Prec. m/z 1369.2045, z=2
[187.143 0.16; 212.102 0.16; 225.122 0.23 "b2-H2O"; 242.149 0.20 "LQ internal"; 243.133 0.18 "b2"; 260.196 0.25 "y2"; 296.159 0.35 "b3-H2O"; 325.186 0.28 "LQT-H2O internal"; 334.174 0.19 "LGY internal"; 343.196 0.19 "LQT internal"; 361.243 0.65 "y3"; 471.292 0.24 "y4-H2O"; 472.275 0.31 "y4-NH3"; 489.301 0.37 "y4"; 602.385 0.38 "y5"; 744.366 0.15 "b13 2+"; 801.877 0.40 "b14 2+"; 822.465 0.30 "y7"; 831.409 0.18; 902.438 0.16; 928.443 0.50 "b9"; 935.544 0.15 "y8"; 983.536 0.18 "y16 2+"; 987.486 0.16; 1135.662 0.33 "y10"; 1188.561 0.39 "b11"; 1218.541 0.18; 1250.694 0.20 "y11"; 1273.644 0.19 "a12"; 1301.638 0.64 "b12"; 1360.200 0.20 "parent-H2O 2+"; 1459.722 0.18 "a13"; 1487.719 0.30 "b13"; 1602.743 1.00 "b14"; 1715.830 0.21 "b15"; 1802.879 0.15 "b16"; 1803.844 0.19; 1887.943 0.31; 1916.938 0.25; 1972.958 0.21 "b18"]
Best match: [+42.0106]-ISAAGNTDRPYLWDLSLGYLQTLK (low)
Precursor neutral mass: 2736.394 Da

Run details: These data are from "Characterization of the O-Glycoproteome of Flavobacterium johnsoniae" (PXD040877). Organism of origin: Flavobacterium johnsoniae UW101. Cleaved with trypsin. Tandem mass spectra were obtained on Orbitrap Fusion Lumos.